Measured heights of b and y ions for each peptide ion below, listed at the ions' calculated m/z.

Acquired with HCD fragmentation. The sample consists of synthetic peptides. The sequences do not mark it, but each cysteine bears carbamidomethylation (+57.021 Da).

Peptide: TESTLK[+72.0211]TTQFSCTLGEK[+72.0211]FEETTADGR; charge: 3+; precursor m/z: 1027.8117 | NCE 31
175.12 12 y1
231.10 21 b2
232.14 72 y2
318.13 8 b3
347.17 41 y3
417.22 1 b7^2
418.20 38 y4
419.18 15 b4
439.70 1 y8^2
467.74 1 b8^2
513.23 3 y9^2
519.25 42 y5
531.77 2 b9^2
532.26 18 b5
605.30 7 b10^2
613.29 17 y10^2
620.30 68 y6
648.82 8 b11^2
677.81 3 y11^2
706.32 7 y12^2
728.83 1 b12^2
732.38 29 b6
749.34 55 y7
762.86 7 y13^2
813.39 2 y14^2
833.43 10 b7
878.39 88 y8
934.47 3 b8
936.92 1 y16^2
1025.45 100 y9
1062.53 12 b9
1125.01 1 y19^2
1209.60 9 b10
1225.57 43 y10
1296.63 3 b11
1354.61 13 y11
1382.65 2 y23^2
1411.63 62 y12
1524.72 7 y13
1557.71 1 b13
1625.77 3 y14
1727.82 1 b15

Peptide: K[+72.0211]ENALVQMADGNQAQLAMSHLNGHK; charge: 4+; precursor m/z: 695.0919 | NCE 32
147.11 23 y1
284.17 14 y2
314.67 7 b5^2
330.17 21 b2
332.17 1 y9^3
341.19 38 y3
364.20 30 b6^2
444.21 20 b3
493.75 5 b8^2
515.25 61 b4
586.78 1 b10^2
615.30 4 b11^2
618.32 1 y11^2
628.33 100 b5
653.84 1 y12^2
684.32 1 y19^3
717.35 1 y20^3
727.40 30 b6
803.40 9 y15^2
855.46 60 b7
896.43 1 y17^2
986.50 1 b8
994.49 1 y9
1057.53 1 b9

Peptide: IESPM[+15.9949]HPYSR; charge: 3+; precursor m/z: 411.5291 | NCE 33
175.12 18 y1
243.13 11 b2
261.64 5 y4^2
262.15 5 y2
330.17 18 b3
330.17 18 y5^2
403.68 7 y6^2
425.21 8 y3
452.21 13 y7^2
495.73 7 y8^2
522.27 100 y4
659.33 33 y5
806.36 5 y6
903.41 3 y7

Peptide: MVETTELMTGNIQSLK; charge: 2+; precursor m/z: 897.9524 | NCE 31
147.11 84 y1
231.12 100 b2
260.20 14 y2
347.23 45 y3
360.16 77 b3
461.21 29 b4
475.29 57 y4
496.27 17 y9^2
562.25 24 b5
588.37 19 y5
667.85 6 y12^2
691.30 5 b6
702.41 22 y6
759.44 38 y7
832.43 20 y15^2
860.48 59 y8
991.52 62 y9
1104.61 92 y10
1207.53 3 b11
1233.65 54 y11
1320.62 16 b12
1334.70 33 y12
1435.75 10 y13
1448.68 2 b13
1564.79 19 y14

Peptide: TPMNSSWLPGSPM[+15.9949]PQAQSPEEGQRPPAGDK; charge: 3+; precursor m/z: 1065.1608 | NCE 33
147.11 29 y1
199.11 38 b2
319.16 16 y3
444.19 28 b4
531.22 19 b5
584.30 48 y6
640.82 19 y12^2
896.43 34 y17^2
917.42 16 b8
925.48 44 y9
1054.53 24 y10
1139.03 25 y22^2
1280.62 100 y12
1367.66 71 y13
1566.75 34 y15
1791.86 33 y17

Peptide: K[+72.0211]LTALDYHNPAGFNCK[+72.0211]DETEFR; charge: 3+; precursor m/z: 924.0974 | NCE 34
175.12 38 y1
226.12 11 y3^2
300.19 6 b5^2
314.21 39 b2
322.19 100 y2
415.26 26 b3
451.23 6 y3
486.29 5 b4
552.28 11 y4
681.32 24 y5
796.35 28 y6
987.97 6 b16^2
996.46 21 y7
1128.57 9 b9
1474.63 5 y11

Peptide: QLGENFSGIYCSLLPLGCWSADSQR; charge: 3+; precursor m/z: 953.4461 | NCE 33
175.12 7 y1
242.15 3 b2
299.17 1 b3
303.18 2 y2
390.21 19 y3
505.24 4 y4
542.26 1 b5
576.27 5 y5
590.26 1 y10^2
638.79 14 y11^2
663.31 12 y6
689.33 1 b6
695.33 3 y12^2
776.36 2 b7
795.39 1 y14^2
833.38 9 b8
849.38 10 y7
946.46 16 b9
1009.42 8 y8
1066.44 30 y9
1109.53 3 b10
1179.52 9 y10
1269.56 1 b11
1276.57 100 y11
1356.59 2 b12
1389.66 9 y12
1469.67 2 b13
1502.74 1 y13
1582.76 1 b14
1589.77 1 y14

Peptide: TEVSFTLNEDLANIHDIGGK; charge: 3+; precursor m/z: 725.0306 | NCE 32
147.11 25 y1
204.13 4 y2
231.10 100 b2
261.16 30 y3
330.17 14 b3
374.24 9 y4
417.20 5 b4
427.23 3 y8^2
489.27 19 y5
576.80 1 y11^2
626.33 23 y6
641.33 16 y12^2
665.31 5 b6
698.35 20 y13^2
754.89 7 y14^2
805.41 6 y15^2
853.45 21 y8
878.95 8 y16^2
892.44 2 b8
922.46 12 y17^2
924.49 11 y9
1037.57 3 y10
1152.60 23 y11
1281.64 7 y12
1395.69 8 y13
1508.77 1 y14

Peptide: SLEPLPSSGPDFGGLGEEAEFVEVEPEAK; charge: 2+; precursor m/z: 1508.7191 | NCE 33
147.11 6 y1
201.12 27 b2
218.15 24 y2
330.17 10 b3
347.19 5 y3
427.22 19 b4
444.25 100 y4
540.30 11 b5
573.29 25 y5
672.36 13 y6
801.40 24 y7
900.47 17 y8
1047.54 15 y9
1239.07 22 y24^2
1247.62 7 y11
1376.66 9 y12
1562.72 15 y14

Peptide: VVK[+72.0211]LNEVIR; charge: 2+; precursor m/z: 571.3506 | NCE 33
175.12 12 y1
199.14 10 b2
288.20 5 y2
378.22 1 b6^2
387.27 7 y3
399.26 17 b3
472.28 10 y7^2
512.34 1 b4
516.31 6 y4
521.82 4 y8^2
626.39 1 b5
630.36 46 y5
743.44 82 y6
755.43 1 b6
943.56 100 y7
1042.63 8 y8

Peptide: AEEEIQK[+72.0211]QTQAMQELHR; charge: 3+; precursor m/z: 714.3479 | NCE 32
175.12 97 y1
201.09 100 b2
312.18 59 y2
330.13 25 b3
425.26 4 y3
442.72 9 y7^2
459.17 13 b4
554.30 28 y4
557.28 7 y9^2
572.26 13 b5
621.31 1 y10^2
682.36 8 y5
721.36 1 y11^2
785.39 2 y12^2
813.40 11 y6
884.44 24 y7
906.46 3 y14^2
1028.49 2 b8
1113.55 25 y9
1241.61 2 y10

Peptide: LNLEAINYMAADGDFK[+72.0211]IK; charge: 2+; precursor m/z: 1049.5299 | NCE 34
147.11 16 y1
228.13 100 b2
260.20 10 y2
341.22 23 b3
460.31 29 y3
470.26 8 b4
541.30 18 b5
607.38 44 y4
722.41 8 y5
779.43 39 y6
894.46 11 y7
965.49 26 y8
1036.53 34 y9
1167.57 27 y10
1330.63 16 y11
1444.68 21 y12
1557.76 13 y13